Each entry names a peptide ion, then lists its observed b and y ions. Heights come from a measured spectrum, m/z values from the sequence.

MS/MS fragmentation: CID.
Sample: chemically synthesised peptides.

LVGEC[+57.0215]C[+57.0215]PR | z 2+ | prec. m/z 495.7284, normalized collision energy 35
213.160	180	b2
270.181	20	b3
272.172	40	y2
296.620	20	y4(2+)
361.141	30	y5(2+)
389.652	100	y6(2+)
399.224	50	b4
432.202	50	y3
439.186	160	y7(2+)
559.254	10	b5
592.233	180	y4
719.285	20	b6
721.276	50	y5
778.297	999	y6
877.365	20	y7

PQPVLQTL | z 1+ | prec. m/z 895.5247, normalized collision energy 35
361.208	10	y3
422.240	130	b4
474.292	20	y4
535.324	180	b5
663.382	320	b6
670.413	999	y6
764.430	190	b7

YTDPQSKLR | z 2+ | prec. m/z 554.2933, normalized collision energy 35
175.119	30	y1
265.118	70	b2
288.203	30	y2
364.724	999	y6(2+)
380.145	120	b3
416.298	20	y3
422.238	340	y7(2+)
472.762	190	y8(2+)
477.198	30	b4
503.330	140	y4
605.257	20	b5
631.389	50	y5
692.289	10	b6
728.441	819	y6
820.384	20	b7
843.468	260	y7
933.468	50	b8
944.516	30	y8

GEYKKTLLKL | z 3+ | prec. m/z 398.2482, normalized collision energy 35
132.102	60	y1
187.071	280	b2
243.686	80	y4(2+)
260.197	60	y2
294.210	120	y5(2+)
303.666	40	b5(2+)
350.135	40	b3
354.190	100	b6(2+)
358.257	60	y6(2+)
373.281	420	y3
410.732	20	b7(2+)
422.305	80	y7(2+)
478.230	40	b4
486.365	260	y4
503.837	999	y8(2+)
531.321	719	b9(2+)
568.358	80	y9(2+)
587.413	80	y5
606.325	380	b5
715.508	40	y6
933.540	40	b8

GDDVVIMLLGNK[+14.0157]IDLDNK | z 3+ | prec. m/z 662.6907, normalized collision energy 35
261.156	40	y2
288.083	50	b3
302.650	10	y5(2+)
359.193	80	y6(2+)
376.183	30	y3
387.151	100	b4
430.248	30	y7(2+)
486.219	100	b5
487.269	80	y8(2+)
489.267	80	y4
515.780	180	y9(2+)
572.322	300	y10(2+)
599.304	110	b6
604.294	759	y5
628.864	90	y11(2+)
635.347	999	b12(2+)
691.889	120	b13(2+)
694.384	180	y12(2+)
717.378	340	y6
730.344	70	b7
749.403	60	b14(2+)
750.926	589	y13(2+)
800.461	809	y14(2+)
805.945	40	b15(2+)
843.428	70	b8
849.995	140	y15(2+)
859.488	20	y7
863.458	50	b16(2+)
907.508	220	y16(2+)
920.480	10	b17(2+)
956.512	80	b9
1013.534	50	b10
1127.577	20	b11
1269.687	60	b12

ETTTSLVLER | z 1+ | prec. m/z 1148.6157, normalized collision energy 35
417.246	60	y3
516.314	60	y4
629.398	100	y5
716.430	120	y6
732.377	40	b7
817.478	170	y7
918.525	90	y8
974.504	20	b9
1019.573	999	y9

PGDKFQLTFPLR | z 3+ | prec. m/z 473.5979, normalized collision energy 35
155.081	20	b2
175.119	70	y1
193.132	40	y3(2+)
199.605	30	b4(2+)
266.666	40	y4(2+)
270.108	60	b3
273.140	20	b5(2+)
288.203	50	y2
317.190	40	y5(2+)
337.169	30	b6(2+)
373.732	40	y6(2+)
385.256	999	y3
393.711	180	b7(2+)
398.203	120	b4
437.761	80	y7(2+)
444.235	140	b8(2+)
511.295	30	y8(2+)
517.769	100	b9(2+)
532.324	829	y4
545.272	60	b5
566.295	20	b10(2+)
575.343	70	y9(2+)
622.837	120	b11(2+)
632.856	120	y10(2+)
633.372	869	y5
661.367	939	y11(2+)
673.330	90	b6
746.456	250	y6
786.414	70	b7
874.515	30	y7
887.462	50	b8
1021.583	20	y8
1034.531	20	b9

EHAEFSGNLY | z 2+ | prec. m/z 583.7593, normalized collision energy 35
182.081	160	y1
267.109	10	b2
295.165	90	y2
338.146	10	b3
379.659	50	b7(2+)
436.680	190	b8(2+)
466.230	40	y4
467.188	60	b4
493.222	999	b9(2+)
553.262	60	y5
614.257	100	b5
700.330	40	y6
701.289	70	b6
758.310	30	b7
872.353	340	b8
985.437	509	b9

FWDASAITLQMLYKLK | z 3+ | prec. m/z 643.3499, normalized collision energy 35
334.155	166	b2
449.182	42	b3
625.881	14	y10(2+)
661.399	28	y11(2+)
704.915	83	y12(2+)
740.434	180	y13(2+)
797.947	999	y14(2+)
891.468	278	b15(2+)
892.420	111	b8

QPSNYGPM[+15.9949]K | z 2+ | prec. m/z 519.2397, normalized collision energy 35
147.113	10	y1
294.148	10	y2
391.201	160	y3
406.684	200	y7(2+)
448.222	999	y4
455.210	40	y8(2+)
611.286	190	y5
725.329	40	y6
812.361	50	y7
891.367	30	b8

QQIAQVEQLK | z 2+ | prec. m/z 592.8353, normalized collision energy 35
257.124	100	b2
260.197	100	y2
370.208	100	b3
372.716	50	y6(2+)
388.255	220	y3
408.235	30	y7(2+)
441.246	60	b4
464.777	220	y8(2+)
517.298	809	y4
528.806	70	y9(2+)
569.304	40	b5
616.366	999	y5
668.373	40	b6
744.425	609	y6
797.415	40	b7
815.462	669	y7
925.474	30	b8
928.546	280	y8
1038.558	50	b9
1056.605	20	y9